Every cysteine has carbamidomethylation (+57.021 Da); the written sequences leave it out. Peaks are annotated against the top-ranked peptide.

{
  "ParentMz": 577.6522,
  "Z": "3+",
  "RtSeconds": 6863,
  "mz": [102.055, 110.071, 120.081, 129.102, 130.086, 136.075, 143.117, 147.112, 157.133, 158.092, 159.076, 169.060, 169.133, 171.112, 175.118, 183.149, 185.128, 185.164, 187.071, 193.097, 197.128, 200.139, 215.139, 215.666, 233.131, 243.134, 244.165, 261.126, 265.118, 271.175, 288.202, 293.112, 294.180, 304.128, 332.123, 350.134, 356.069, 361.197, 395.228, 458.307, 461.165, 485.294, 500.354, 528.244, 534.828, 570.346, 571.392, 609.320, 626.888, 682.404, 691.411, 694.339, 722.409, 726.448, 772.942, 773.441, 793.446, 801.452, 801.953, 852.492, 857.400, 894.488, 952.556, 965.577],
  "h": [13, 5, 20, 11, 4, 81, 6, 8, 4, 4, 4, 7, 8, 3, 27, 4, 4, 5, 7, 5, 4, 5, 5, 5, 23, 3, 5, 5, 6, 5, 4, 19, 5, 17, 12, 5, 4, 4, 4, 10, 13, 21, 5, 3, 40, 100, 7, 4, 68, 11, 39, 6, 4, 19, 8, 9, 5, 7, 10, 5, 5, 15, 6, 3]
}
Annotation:
* 175.118 = y1
* 288.202 = y2
* 500.354 = y4
* 726.448 = y6
* 485.294 = y8(2+)
* 534.828 = y9(2+)
* 570.346 = y10(2+)
* 626.888 = y11(2+)
* 691.411 = y12(2+)
* 772.942 = y13(2+)
* 801.452 = y14(2+)
* 187.071 = b2
* 350.134 = b3
* 158.092 = y1-NH3
* 271.175 = y2-NH3
* 952.556 = y8-NH3
* 682.404 = y12-H2O(2+)
* 169.060 = b2-H2O
* 332.123 = b3-H2O
* 461.165 = b4-H2O
* 102.055 = a1
* 159.076 = a2
* 143.117 = int(AV-CO)
* 157.133 = int(LA-CO)
* 171.112 = int(AV)
* 185.128 = int(LA)
* 215.139 = int(EL-CO)
* 243.134 = int(EL)
* 265.118 = int(YE-CO)
* 293.112 = int(YE)
* 136.075 = immonium Y
* 773.441 = y13(2+) isotope
* 801.953 = y14(2+) isotope
Top hit: EGYELAVSRPEVIIR - 99%
PTMs: none
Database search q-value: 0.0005

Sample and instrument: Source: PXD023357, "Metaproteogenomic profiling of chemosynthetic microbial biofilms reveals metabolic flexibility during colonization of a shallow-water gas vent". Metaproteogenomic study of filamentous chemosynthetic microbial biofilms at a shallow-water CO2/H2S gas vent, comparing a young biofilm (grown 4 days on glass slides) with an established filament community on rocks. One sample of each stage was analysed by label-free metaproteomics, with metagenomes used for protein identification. The sample: organism: microbial mat metagenome (Epsilon- and Gammaproteobacteria); material: filamentous microbial biofilm; setting: shallow-water marine gas vent, about 3 m depth; extract: total protein, Laemmli buffer and urea, in-gel trypsin digest; method: label-free nanoLC-MS/MS, C18, Q Exactive HF, data-dependent acquisition. Cleaved with trypsin.